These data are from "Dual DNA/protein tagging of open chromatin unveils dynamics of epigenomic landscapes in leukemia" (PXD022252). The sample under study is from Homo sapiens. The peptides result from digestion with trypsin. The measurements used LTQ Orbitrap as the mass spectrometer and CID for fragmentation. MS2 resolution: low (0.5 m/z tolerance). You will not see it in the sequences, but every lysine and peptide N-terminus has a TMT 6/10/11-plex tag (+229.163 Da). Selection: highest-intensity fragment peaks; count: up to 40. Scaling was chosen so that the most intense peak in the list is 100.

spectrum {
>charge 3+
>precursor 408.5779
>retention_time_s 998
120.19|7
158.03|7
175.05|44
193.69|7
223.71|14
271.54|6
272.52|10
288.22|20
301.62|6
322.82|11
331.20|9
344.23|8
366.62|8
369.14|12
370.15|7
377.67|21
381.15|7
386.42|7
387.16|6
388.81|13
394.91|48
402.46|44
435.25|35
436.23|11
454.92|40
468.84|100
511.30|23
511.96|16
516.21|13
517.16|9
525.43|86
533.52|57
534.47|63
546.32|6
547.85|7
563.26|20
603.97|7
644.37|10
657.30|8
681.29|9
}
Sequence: RFQQFIR 99%
Modified residues: only the fixed ones
Monoisotopic mass: 1222.7138 Da
Mass error: -1.5 ppm
Intensity explained: 50%
Bonds covered: 5 of 6
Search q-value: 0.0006
Source protein: Rho guanine nucleotide exchange factor 2 (ARHGEF2, Q92974)
Position in protein: 361-367
Protein's organism: Homo sapiens
Precursor neutral mass: 1222.712 Da
Order not shown by the fragments: F2-Q3
Peak labels:
ion	m/z
b5++	468.84
b6++	525.43
precursor-H2O+++	402.46
y1	175.05
y3	435.25
y2	288.22
y4	563.26
b2-NH3 or b6-H2O++	516.21
y3 M+1	436.23
b3-NH3	644.37
b3++	331.20
y1-NH3	158.03
b1++	193.69
Imm-F	120.19
y4-NH3	546.32